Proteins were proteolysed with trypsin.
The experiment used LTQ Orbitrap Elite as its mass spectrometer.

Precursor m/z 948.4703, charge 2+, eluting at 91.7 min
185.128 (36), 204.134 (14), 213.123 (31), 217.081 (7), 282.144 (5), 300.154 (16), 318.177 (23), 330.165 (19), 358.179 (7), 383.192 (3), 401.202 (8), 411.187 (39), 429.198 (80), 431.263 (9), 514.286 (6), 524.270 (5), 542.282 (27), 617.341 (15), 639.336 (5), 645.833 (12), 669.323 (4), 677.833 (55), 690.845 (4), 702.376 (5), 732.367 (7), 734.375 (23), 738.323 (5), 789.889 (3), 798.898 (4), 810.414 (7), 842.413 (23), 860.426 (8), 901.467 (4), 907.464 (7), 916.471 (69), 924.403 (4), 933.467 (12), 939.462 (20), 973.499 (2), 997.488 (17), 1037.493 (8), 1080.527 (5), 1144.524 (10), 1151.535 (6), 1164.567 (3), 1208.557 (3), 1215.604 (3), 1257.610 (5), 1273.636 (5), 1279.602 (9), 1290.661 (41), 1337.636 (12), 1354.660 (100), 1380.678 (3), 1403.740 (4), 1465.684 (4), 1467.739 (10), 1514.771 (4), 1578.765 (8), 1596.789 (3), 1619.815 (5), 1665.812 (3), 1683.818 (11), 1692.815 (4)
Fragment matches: 185.128 -> a2 | 204.134 -> y2 | 213.123 -> b2 | 217.081 -> internal SE | 282.144 -> b3-H2O | 300.154 -> b3 | 318.177 -> y3 | 330.165 -> internal SEL | 358.179 -> internal PIM(+15.99) | 401.202 -> a4 | 411.187 -> b4-H2O | 429.198 -> b4 | 431.263 -> y4 | 514.286 -> a5 | 524.270 -> b5-H2O | 542.282 -> b5 | 617.341 -> y5 | 639.336 -> b6 | 645.833 -> y11-CH4SO++ | 669.323 -> y11-NH3++ | 677.833 -> y11++ | 702.376 -> y12-CH4SO++ | 732.367 -> y6 | 734.375 -> y12++ | 738.323 -> internal PIM(+15.99)HQD | 789.889 -> b13++ | 798.898 -> y13++ | 810.414 -> y14-CH4SO++ | 842.413 -> y14++ | 860.426 -> y7 | 916.471 -> precursor-CH4SO++ | 939.462 -> precursor-H2O++ | 997.488 -> y8 | 1080.527 -> y9-CH4SO | 1144.524 -> y9 | 1164.567 -> b10 | 1215.604 -> b11-CH4SO | 1257.610 -> y10 | 1279.602 -> b11 | 1290.661 -> y11-CH4SO | 1337.636 -> y11-NH3 | 1354.660 -> y11 | 1403.740 -> y12-CH4SO | 1465.684 -> b12 | 1467.739 -> y12 | 1514.771 -> b13-CH4SO | 1578.765 -> b13 | 1596.789 -> y13 | 1619.815 -> y14-CH4SO | 1665.812 -> y14-H2O | 1683.818 -> y14 | 1692.815 -> b14
Leading candidate: (+26.02)-SVSELPIM(+15.99)HQDWLNGK
Posterior probability: 55%